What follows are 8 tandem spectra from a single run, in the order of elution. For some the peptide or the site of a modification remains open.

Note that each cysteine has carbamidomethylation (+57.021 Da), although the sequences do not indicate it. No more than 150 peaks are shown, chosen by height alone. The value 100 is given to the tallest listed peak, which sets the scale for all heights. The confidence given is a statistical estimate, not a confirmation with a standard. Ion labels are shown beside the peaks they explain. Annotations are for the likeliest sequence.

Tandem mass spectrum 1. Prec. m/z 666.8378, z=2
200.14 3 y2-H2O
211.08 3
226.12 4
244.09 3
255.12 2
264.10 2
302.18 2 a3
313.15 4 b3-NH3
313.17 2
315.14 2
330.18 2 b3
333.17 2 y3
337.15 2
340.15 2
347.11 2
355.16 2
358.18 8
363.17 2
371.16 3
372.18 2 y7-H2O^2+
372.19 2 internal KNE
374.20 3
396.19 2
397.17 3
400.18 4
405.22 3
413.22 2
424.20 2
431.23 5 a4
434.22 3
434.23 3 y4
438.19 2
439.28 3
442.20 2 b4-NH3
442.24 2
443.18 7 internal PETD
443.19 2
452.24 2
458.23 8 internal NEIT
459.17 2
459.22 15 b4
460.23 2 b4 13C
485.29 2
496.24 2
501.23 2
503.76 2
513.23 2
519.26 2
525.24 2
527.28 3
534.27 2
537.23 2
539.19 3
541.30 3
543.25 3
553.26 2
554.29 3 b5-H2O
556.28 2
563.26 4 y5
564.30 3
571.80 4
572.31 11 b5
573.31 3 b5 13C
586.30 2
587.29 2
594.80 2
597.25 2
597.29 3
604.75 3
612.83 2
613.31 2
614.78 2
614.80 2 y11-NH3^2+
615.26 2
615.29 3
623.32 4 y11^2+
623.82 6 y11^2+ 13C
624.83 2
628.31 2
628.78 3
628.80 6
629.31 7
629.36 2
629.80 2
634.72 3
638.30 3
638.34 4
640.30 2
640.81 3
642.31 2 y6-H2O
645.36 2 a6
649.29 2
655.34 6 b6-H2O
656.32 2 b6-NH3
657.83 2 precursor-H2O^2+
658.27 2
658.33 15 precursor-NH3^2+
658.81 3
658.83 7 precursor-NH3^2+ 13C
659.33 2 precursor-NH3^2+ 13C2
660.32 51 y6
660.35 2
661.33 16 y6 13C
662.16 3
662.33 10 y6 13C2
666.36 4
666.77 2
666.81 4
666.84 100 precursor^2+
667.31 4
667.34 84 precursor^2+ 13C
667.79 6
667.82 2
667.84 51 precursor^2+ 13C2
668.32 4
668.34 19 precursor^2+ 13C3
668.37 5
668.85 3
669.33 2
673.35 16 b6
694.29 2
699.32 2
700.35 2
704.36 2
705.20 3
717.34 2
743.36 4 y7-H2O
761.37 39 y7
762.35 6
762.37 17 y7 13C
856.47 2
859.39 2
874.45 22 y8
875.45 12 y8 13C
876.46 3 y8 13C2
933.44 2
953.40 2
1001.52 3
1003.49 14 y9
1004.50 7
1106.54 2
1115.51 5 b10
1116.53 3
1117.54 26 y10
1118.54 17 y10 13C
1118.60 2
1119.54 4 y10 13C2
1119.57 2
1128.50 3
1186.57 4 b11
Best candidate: SKNEITPETDAK [99%]
PTMs: none | Measured neutral mass: 1331.661 Da

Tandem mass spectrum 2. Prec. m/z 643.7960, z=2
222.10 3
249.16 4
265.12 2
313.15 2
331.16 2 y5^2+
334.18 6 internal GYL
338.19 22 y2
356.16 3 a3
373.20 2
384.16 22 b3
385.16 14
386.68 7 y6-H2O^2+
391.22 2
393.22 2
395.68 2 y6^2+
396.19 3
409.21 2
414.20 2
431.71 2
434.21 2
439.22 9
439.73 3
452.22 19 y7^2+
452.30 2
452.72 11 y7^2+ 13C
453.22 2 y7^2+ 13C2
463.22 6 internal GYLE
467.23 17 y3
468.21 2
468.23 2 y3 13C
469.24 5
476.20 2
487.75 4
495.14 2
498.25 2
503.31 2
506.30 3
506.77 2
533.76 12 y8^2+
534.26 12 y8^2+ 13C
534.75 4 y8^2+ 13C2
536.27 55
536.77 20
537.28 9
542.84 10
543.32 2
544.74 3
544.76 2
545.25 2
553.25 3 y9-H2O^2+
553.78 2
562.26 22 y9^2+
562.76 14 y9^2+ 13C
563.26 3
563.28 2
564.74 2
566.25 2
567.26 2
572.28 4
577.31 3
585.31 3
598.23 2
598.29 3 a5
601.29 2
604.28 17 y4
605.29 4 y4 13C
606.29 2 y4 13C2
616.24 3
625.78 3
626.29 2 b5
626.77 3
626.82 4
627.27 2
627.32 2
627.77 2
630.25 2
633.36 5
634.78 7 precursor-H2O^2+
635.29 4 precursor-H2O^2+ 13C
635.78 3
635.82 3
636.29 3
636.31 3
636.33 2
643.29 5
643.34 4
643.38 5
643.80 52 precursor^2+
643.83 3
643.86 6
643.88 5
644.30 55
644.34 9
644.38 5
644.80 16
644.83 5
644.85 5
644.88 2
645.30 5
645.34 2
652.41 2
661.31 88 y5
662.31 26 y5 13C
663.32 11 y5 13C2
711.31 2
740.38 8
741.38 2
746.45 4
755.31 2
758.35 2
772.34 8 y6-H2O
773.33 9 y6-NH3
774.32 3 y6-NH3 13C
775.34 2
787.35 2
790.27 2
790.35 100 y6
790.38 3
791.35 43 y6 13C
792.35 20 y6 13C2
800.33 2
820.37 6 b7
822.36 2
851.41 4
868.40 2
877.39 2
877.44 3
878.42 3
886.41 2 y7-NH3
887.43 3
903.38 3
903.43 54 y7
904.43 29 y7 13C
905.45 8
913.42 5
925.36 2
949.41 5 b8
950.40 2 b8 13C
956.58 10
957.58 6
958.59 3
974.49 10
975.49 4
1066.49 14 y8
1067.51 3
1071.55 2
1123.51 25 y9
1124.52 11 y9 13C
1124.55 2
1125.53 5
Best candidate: YGYLEGHEYR [99%]
PTMs: none | Measured neutral mass: 1285.577 Da

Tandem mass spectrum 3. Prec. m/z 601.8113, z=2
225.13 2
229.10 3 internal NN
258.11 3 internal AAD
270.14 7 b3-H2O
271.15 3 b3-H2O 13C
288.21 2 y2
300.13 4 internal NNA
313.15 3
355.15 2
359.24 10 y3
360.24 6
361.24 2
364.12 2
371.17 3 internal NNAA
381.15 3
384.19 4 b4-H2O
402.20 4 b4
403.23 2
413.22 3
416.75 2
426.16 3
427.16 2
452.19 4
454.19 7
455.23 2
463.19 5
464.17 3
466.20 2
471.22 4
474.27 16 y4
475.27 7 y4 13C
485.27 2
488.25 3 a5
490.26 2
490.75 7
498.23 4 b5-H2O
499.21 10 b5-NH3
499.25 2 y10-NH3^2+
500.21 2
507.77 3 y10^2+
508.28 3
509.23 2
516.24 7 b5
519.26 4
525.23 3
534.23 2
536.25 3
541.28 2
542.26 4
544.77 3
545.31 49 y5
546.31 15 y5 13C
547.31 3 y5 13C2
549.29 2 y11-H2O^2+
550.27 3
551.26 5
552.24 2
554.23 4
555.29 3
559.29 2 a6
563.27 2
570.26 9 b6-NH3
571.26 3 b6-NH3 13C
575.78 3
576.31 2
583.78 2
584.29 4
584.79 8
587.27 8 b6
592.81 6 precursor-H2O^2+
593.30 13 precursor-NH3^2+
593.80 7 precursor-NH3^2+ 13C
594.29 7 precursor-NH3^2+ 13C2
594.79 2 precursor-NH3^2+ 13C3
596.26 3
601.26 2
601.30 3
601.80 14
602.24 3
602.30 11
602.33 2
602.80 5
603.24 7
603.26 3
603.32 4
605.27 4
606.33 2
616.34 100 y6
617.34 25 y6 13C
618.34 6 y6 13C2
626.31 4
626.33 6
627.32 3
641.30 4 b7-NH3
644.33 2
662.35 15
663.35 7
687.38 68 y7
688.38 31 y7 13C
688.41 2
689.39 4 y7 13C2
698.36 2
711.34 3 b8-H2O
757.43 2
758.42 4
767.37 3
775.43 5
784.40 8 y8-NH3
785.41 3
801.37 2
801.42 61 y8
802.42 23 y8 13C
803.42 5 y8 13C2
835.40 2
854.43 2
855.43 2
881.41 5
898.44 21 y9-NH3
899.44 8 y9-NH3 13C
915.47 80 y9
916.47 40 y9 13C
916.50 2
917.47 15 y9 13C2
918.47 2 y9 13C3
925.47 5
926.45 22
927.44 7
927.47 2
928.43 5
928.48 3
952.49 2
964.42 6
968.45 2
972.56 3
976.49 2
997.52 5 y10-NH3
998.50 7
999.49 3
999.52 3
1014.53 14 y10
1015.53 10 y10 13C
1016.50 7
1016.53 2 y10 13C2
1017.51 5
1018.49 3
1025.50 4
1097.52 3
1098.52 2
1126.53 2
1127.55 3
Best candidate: STVNNAAADALR [99%]
PTMs: none | Measured neutral mass: 1201.608 Da

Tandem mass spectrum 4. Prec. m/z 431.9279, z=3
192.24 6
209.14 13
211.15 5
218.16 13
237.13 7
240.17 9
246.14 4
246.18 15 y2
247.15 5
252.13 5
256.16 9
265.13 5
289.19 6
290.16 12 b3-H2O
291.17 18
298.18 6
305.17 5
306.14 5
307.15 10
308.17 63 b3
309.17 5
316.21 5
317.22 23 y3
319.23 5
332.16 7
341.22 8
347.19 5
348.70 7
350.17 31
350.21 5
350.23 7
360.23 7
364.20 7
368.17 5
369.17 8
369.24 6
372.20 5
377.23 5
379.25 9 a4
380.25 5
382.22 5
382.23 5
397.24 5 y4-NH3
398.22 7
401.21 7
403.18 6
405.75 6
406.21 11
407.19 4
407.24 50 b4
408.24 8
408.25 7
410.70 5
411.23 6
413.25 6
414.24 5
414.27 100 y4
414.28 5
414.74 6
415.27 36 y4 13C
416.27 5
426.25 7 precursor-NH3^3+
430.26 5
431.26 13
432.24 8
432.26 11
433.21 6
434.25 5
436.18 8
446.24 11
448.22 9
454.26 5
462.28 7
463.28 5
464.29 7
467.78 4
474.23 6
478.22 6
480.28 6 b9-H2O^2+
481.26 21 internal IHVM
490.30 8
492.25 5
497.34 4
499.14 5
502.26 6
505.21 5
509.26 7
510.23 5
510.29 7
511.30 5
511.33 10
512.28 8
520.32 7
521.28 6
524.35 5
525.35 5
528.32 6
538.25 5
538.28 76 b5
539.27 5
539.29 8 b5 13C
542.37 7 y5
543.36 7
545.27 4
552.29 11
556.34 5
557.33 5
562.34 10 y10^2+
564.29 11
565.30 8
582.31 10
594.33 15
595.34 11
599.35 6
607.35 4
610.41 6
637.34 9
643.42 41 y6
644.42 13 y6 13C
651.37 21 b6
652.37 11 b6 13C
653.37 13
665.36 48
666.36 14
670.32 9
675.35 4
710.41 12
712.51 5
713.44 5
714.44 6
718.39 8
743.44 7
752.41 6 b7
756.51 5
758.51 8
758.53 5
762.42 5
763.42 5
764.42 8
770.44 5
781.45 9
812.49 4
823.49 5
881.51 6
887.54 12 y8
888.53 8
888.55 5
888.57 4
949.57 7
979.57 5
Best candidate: GIHVMITKPAVK [99%]
PTMs: none | Measured neutral mass: 1292.762 Da

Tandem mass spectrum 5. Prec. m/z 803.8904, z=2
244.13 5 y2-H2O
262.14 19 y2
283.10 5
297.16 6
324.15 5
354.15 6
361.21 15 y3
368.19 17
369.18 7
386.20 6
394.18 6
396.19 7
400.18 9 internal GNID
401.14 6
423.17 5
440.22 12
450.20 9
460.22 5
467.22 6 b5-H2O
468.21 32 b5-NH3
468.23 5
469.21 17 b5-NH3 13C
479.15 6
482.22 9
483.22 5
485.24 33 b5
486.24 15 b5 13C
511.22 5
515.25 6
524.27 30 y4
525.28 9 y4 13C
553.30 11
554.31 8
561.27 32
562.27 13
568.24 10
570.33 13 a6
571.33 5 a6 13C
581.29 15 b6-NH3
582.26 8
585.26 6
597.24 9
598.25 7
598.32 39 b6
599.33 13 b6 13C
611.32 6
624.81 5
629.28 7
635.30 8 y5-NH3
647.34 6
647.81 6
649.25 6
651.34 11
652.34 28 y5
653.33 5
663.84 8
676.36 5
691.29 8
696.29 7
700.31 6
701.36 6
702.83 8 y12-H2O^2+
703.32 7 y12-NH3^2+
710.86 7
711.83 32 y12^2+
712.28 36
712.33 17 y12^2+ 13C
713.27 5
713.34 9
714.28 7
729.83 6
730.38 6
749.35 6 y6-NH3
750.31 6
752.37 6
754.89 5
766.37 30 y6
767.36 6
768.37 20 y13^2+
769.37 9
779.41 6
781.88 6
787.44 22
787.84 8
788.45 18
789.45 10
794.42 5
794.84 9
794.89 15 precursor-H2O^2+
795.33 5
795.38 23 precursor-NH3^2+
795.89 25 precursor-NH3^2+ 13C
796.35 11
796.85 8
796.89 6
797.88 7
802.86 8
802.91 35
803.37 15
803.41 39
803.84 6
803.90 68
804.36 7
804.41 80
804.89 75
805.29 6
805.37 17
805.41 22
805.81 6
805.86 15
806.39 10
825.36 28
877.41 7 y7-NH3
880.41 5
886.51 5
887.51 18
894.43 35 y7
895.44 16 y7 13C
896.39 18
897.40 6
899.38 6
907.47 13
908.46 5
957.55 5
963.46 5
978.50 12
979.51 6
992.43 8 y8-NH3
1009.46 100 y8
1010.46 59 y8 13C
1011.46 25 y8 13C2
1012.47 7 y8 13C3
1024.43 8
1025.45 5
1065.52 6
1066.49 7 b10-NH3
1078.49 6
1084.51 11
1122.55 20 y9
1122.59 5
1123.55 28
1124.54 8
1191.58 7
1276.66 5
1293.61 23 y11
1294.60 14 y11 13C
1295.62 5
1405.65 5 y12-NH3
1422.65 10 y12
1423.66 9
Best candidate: ALEGNIDQNQYVDK [99%]
PTMs: none | Measured neutral mass: 1605.766 Da
Probable second peptide in the scan: VQTGTCAVLITGNNR/2 at m/z 802.42, with b4 386.20, y4 460.22, y5 561.27, y7 787.44, y8 886.51, y9 957.55

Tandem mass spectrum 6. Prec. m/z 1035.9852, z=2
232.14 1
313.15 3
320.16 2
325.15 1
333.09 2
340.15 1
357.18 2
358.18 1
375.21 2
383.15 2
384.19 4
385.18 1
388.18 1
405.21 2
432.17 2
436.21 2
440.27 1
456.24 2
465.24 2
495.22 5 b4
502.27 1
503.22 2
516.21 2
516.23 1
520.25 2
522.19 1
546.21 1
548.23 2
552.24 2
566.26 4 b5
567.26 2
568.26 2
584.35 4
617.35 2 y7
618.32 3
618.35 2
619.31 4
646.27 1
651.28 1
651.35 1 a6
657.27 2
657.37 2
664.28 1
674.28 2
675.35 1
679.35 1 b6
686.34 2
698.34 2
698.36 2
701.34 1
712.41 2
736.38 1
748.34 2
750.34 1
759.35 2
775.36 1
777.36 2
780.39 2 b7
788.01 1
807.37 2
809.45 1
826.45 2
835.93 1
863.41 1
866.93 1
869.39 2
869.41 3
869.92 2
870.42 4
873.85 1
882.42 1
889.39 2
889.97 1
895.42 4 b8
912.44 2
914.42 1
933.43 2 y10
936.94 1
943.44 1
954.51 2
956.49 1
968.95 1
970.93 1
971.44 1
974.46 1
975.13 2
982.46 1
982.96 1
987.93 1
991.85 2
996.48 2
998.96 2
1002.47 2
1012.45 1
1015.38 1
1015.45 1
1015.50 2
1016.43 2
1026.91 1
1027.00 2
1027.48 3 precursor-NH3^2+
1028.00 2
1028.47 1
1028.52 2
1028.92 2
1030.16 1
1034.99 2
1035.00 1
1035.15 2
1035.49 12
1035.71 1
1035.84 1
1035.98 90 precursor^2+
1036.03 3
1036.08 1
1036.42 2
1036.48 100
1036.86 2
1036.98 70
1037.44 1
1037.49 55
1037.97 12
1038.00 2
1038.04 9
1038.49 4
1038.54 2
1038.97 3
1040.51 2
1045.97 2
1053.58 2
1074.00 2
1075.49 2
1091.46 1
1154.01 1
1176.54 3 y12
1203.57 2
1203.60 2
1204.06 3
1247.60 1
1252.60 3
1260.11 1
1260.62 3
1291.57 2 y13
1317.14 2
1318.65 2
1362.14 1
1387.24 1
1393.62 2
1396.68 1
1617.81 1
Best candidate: HVEEALTDGWSNDGISGGAR [90%]
PTMs: none | Measured neutral mass: 2069.956 Da

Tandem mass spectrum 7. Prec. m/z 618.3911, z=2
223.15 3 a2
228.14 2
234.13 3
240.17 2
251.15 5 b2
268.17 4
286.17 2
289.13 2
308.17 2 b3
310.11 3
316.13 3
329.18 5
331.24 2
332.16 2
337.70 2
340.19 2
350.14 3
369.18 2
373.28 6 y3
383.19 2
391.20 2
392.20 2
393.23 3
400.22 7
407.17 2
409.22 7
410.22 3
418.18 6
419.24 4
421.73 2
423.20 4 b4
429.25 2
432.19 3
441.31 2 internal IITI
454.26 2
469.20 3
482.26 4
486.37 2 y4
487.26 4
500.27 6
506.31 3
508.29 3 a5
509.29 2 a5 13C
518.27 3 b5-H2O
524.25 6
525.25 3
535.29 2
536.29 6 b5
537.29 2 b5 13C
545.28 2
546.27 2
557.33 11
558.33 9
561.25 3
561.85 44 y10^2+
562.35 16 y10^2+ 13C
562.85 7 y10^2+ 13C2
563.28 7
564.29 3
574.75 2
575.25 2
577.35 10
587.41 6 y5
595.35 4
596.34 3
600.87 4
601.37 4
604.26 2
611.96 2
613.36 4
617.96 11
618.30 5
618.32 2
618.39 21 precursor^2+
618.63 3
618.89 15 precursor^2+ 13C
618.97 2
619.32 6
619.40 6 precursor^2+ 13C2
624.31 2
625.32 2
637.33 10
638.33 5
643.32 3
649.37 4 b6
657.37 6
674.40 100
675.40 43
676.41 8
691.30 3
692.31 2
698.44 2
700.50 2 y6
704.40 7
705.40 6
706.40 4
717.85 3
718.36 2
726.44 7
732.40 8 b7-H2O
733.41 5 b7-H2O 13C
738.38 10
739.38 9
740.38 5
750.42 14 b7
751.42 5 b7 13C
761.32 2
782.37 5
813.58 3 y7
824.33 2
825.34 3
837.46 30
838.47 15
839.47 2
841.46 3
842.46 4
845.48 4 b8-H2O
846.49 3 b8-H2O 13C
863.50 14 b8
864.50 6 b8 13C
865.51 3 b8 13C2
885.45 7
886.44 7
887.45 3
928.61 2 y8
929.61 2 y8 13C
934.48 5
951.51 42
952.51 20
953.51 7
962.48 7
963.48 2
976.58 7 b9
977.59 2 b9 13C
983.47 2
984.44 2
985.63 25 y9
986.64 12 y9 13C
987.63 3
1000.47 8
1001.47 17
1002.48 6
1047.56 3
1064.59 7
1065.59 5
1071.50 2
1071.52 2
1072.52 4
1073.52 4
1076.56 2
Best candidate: IHGDIITIIIK [50%] or IHGDIITIILK [50%]
Measured neutral mass: 1234.768 Da

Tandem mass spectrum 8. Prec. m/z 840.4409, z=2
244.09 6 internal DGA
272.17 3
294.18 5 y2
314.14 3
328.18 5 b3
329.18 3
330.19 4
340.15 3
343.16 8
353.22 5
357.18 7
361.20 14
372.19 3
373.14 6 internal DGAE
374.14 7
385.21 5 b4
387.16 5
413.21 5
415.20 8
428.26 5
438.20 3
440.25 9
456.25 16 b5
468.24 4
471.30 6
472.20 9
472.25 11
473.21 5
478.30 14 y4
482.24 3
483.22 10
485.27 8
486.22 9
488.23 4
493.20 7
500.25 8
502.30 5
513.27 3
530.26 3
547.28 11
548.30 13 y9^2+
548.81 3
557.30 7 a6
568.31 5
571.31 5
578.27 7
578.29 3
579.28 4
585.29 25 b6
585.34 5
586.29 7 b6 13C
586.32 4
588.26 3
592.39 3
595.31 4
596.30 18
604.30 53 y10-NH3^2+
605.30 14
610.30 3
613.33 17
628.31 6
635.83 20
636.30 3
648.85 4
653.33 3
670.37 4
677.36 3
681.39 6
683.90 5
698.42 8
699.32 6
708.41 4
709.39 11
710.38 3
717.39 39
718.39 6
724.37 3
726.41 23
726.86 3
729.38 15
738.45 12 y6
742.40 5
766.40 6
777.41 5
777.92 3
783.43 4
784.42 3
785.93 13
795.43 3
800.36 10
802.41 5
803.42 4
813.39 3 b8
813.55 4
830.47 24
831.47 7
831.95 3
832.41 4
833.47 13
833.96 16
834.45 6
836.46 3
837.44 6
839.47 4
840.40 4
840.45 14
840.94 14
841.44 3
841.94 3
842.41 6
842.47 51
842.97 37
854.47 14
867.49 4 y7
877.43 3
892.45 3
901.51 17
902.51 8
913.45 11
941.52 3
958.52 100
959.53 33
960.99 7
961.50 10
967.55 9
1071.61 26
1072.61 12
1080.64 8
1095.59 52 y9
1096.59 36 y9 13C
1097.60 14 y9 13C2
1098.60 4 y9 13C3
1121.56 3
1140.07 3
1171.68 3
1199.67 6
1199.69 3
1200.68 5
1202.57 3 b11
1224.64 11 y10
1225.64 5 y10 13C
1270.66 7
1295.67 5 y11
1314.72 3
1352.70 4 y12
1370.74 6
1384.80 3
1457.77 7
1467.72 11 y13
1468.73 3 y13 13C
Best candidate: VIDGAEPMEFIALFK [99%]
PTMs: none | Measured neutral mass: 1678.867 Da

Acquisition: Species sampled: Adineta vaga. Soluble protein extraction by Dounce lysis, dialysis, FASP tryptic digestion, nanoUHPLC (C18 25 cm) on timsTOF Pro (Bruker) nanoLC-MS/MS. Conditions of this sample: material: whole animal soluble protein extract. Digestion was done with trypsin. Instrument used: timsTOF Pro.